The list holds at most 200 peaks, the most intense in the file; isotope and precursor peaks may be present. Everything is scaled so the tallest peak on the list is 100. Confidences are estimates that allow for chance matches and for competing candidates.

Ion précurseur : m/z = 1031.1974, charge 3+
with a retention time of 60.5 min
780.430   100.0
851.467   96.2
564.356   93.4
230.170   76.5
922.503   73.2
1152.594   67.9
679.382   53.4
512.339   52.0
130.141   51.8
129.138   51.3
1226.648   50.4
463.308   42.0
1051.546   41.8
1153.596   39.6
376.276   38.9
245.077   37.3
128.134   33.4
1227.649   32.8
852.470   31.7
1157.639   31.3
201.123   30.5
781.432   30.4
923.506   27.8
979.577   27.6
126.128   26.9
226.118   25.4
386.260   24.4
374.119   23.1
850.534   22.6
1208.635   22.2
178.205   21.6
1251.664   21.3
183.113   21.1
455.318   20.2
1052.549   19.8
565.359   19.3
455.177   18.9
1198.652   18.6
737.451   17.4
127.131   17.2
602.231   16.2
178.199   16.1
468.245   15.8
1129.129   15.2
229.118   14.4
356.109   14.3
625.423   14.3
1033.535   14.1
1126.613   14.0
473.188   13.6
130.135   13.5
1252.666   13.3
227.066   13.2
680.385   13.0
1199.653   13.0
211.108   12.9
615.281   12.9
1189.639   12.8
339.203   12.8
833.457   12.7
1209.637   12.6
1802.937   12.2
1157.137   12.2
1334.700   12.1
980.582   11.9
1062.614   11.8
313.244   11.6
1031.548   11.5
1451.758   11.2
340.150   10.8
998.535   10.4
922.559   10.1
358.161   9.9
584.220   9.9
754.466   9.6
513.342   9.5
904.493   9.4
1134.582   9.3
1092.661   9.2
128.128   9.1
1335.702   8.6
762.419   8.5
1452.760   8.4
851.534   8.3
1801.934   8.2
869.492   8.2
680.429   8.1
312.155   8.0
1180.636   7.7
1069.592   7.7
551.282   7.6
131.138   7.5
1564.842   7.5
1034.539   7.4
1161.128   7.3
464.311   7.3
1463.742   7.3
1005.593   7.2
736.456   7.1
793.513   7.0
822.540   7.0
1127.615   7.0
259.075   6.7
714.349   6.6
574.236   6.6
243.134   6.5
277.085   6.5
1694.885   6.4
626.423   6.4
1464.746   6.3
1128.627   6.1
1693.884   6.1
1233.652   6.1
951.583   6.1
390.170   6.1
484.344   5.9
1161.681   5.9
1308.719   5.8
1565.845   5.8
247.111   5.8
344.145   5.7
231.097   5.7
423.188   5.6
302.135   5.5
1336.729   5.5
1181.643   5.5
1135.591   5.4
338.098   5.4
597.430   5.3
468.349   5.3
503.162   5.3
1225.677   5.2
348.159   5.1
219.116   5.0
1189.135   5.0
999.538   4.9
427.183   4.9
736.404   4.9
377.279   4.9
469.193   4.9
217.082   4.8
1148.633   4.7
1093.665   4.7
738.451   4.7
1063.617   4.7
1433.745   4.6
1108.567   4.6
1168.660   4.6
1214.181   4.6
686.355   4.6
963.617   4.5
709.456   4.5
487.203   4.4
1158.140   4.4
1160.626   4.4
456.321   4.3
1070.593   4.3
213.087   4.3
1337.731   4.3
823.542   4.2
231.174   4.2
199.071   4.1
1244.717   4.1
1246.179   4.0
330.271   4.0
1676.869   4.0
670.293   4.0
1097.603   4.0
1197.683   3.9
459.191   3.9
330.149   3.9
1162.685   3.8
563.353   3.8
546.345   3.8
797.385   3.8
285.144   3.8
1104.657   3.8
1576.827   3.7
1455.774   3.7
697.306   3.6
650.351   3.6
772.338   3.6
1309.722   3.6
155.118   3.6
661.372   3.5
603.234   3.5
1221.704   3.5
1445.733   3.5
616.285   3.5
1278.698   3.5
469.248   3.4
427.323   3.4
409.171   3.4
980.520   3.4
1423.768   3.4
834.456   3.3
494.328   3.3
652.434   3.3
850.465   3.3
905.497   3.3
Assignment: EVEDELGPK(+229.16)PQLEM(+15.99)VTEAATDTSK(+229.16)
Chance of being right: 99%
Other contenders: none in contention
Mods: a TMT 6/10/11-plex tag on K9, oxidation on M14 and a TMT 6/10/11-plex tag on K24
Bond coverage: 20 of 23
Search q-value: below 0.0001
From protein: Lon protease homolog, mitochondrial (Lonp1, Q8CGK3)
Residues: 234-257
Precursor neutral mass: 3090.570 Da
Peak annotations: 376.276 y(1), 463.308 y(2), 564.356 y(3), 679.382 y(4), 780.430 y(5), 851.467 y(6), 922.503 y(7), 1051.546 y(8), 1152.594 y(9), 1251.664 y(10), 1160.626 y(17)++, 1189.135 y(18)++, 229.118 b(2), 358.161 b(3), 473.188 b(4), 602.231 b(5), 772.338 b(7), 1226.648 b(9), 1451.758 b(11), 1564.842 b(12), 1693.884 b(13), 546.345 y(3)-H2O, 661.372 y(4)-H2O, 762.419 y(5)-H2O, 833.457 y(6)-H2O, 904.493 y(7)-H2O, 1033.535 y(8)-H2O, 1134.582 y(9)-H2O, 1233.652 y(10)-H2O, 1334.700 y(11)-CH4SO, 1463.742 y(12)-CH4SO, 1576.827 y(13)-CH4SO, 1801.934 y(15)-CH4SO, 1128.627 y(17)-CH4SO++, 1157.137 y(18)-CH4SO++, 211.108 b(2)-H2O, 340.150 b(3)-H2O, 455.177 b(4)-H2O, 584.220 b(5)-H2O, 697.306 b(6)-H2O, 1208.635 b(9)-H2O, 1433.745 b(11)-H2O, 1676.869 b(13)-NH3, 201.123 a(2), 574.236 a(5), 1198.652 a(9), 1423.768 a(11), 199.071 int. TD-H2O, 213.087 int. TE-H2O, 217.082 int. TD, 219.116 int. M(+15.99)V-CO, 226.118 int. PQ, 227.066 int. ED-H2O, 231.097 int. TE, 243.134 int. EL, 245.077 int. ED, 247.111 int. M(+15.99)V, 259.075 int. EM(+15.99)-H2O, 277.085 int. EM(+15.99), 302.135 int. TEA, 330.149 int. M(+15.99)VT-H2O, 339.203 int. PQL, 344.145 int. VED, 348.159 int. M(+15.99)VT, 356.109 int. EDE-H2O, 374.119 int. EDE, 390.170 int. LEM(+15.99), 427.323 int. PK(+229.16)-CO, 455.318 int. PK(+229.16), 468.245 int. PQLE, 487.203 int. EDEL, 512.339 int. GPK(+229.16), 615.281 int. PQLEM(+15.99), 625.423 int. LGPK(+229.16), 680.429 int. PK(+229.16)PQ, 714.349 int. PQLEM(+15.99)V, 793.513 int. PK(+229.16)PQL, 922.559 int. PK(+229.16)PQLE, 230.170 tag ion, 126.128 reporter, 127.131 reporter, 128.128 reporter, 128.134 reporter, 129.138 reporter, 130.135 reporter, 130.141 reporter, 131.138 reporter, 231.174 tag ion isotope, 377.279 y(1) isotope, 456.321 int. PK(+229.16) isotope, 464.311 y(2) isotope, 469.248 int. PQLE isotope, 513.342 int. GPK(+229.16) isotope, 565.359 y(3) isotope, 603.234 b(5) isotope, 616.285 int. PQLEM(+15.99) isotope, 626.423 int. LGPK(+229.16) isotope, 680.385 y(4) isotope, 781.432 y(5) isotope, 834.456 y(6)-H2O isotope, 852.470 y(6) isotope, 905.497 y(7)-H2O isotope, 923.506 y(7) isotope, 1034.539 y(8)-H2O isotope, 1052.549 y(8) isotope, 1129.129 y(17)-CH4SO++ isotope, 1135.591 y(9)-H2O isotope, 1153.596 y(9) isotope, 1157.639 y(18)-CH4SO++ isotope, 1158.140 y(18)-CH4SO++ 2nd isotope, 1161.128 y(17)++ isotope, 1189.639 y(18)++ isotope, 1199.653 a(9) isotope, 1209.637 b(9)-H2O isotope, 1227.649 b(9) isotope, 1252.666 y(10) isotope, 1335.702 y(11)-CH4SO isotope, 1452.760 b(11) isotope, 1464.746 y(12)-CH4SO isotope, 1565.845 b(12) isotope, 1694.885 b(13) isotope, 1802.937 y(15)-CH4SO isotope

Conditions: Organism of origin: Mus musculus. Conditions of this sample: run type: fraction series; material: liver; genotype: Hlcs floxed; time: 24 h fasted; tmt mix: eGFP-injected control and iCre-injected Hlcs liver knockout; fraction: 21. The sample was digested using trypsin. The instrument was Orbitrap Fusion Lumos, and the fragmentation method was HCD.